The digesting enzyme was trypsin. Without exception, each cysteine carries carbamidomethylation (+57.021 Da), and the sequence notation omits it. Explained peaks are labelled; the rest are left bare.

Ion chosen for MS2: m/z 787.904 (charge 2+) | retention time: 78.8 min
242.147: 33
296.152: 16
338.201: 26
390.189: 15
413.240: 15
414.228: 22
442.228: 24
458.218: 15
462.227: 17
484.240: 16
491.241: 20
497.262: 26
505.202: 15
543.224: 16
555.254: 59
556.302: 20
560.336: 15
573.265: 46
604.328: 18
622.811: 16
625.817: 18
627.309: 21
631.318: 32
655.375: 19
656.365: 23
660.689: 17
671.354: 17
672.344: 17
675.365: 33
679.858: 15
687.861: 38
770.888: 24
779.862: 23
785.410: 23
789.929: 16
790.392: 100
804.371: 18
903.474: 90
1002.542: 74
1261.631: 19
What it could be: no peptide assigned
Neutral mass: 1573.793 Da